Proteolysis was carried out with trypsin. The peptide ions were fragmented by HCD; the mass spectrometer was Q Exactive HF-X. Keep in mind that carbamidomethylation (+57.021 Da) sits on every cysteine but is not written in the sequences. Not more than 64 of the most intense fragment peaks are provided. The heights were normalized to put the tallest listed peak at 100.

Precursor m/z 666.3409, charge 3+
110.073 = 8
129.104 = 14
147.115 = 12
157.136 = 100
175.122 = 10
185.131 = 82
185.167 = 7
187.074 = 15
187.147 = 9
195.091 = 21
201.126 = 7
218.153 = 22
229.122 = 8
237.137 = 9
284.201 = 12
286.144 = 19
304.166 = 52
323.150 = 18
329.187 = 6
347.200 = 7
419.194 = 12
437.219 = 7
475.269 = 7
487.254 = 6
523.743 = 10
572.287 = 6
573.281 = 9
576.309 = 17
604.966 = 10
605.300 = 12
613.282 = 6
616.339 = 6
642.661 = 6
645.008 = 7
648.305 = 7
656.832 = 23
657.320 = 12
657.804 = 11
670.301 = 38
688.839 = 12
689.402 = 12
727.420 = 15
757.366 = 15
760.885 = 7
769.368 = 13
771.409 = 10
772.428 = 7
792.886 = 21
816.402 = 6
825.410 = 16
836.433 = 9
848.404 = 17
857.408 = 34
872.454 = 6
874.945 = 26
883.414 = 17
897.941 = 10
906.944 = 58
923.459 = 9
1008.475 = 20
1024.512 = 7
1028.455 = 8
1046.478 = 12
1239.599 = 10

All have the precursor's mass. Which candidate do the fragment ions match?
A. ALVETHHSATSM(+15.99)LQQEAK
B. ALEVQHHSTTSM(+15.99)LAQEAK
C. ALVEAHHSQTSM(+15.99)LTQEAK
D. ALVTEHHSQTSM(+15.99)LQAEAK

The answer is C. Matched b and y ions: 8 for A, 5 for B, 15 for C and 7 for D.

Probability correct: 0.99
Fragment ions:
m/z 110.073: immonium H
m/z 129.104: y1-H2O
m/z 147.115: y1
m/z 157.136: a2
m/z 185.131: b2
m/z 201.126: y2-NH3
m/z 218.153: y2
m/z 229.122: int. VE
m/z 284.201: b3
m/z 329.187: y3-H2O
m/z 347.200: y3
m/z 437.219: int. VEAH
m/z 487.254: b9²⁺
m/z 572.287: b11-H2O²⁺
m/z 576.309: y5
m/z 604.966: y16³⁺
m/z 605.300: y16³⁺ iso1
m/z 642.661: y17³⁺
m/z 645.008: prec-CH4SO³⁺
m/z 688.839: y12²⁺
m/z 757.366: y13²⁺
m/z 760.885: y14-CH4SO²⁺
m/z 772.428: y7-CH4SO
m/z 792.886: y14²⁺
m/z 825.410: y15-CH4SO²⁺
m/z 836.433: y7
m/z 848.404: y15-H2O²⁺
m/z 857.408: y15²⁺
m/z 874.945: y16-CH4SO²⁺
m/z 897.941: y16-H2O²⁺
m/z 906.944: y16²⁺
m/z 923.459: y8
m/z 1024.512: y9
m/z 1239.599: y11